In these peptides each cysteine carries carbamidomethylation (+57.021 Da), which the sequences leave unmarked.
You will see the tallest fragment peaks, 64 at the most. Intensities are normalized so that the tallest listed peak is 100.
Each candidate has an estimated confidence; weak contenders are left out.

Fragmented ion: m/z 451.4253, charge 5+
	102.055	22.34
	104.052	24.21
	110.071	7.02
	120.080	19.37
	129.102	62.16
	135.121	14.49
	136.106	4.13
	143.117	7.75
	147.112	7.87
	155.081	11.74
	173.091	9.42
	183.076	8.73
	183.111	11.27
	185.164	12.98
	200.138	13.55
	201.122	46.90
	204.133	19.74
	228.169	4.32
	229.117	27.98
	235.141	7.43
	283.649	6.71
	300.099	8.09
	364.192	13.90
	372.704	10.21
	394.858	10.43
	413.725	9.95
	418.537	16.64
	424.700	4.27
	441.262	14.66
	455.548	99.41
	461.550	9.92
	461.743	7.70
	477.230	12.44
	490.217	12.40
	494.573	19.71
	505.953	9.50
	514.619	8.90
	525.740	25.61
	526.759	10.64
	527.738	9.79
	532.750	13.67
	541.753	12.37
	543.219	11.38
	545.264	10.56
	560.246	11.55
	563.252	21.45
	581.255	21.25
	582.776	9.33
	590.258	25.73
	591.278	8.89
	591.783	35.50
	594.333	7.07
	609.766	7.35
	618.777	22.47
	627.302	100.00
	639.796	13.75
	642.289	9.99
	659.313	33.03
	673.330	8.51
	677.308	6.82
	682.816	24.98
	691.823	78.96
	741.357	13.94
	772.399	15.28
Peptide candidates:
- VKEGMNIVEAMERFGSRN[Deamidated]GK 0.90
Formula: C94H157N29O31S2
Theoretical neutral mass: 2252.1042 Da
Precursor error: -6.2 ppm
Intensity explained: 47%
Bond coverage: 9 of 19
Species: Homo sapiens
Precursor neutral mass: 2252.090 Da
Fragment annotation: {"102.055": "immonium E", "104.052": "immonium M", "120.080": "immonium F", "129.102": "y1-H2O", "147.112": "y1", "204.133": "y2", "228.169": "b2", "394.858": "y10(3+)", "418.537": "y11(3+)", "461.550": "y12(3+)", "461.743": "y8(2+)", "494.573": "y13(3+)", "545.264": "y5-NH3", "582.776": "y10-H2O(2+)", "591.783": "y10(2+)", "627.302": "y11(2+)", "642.289": "b6-NH3", "659.313": "b6", "682.816": "y12-H2O(2+)", "691.823": "y12(2+)", "741.357": "y13(2+)", "772.399": "b7"}

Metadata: The origin of the sample is Homo sapiens. The proteins had been digested by trypsin. Fragmentation method: HCD.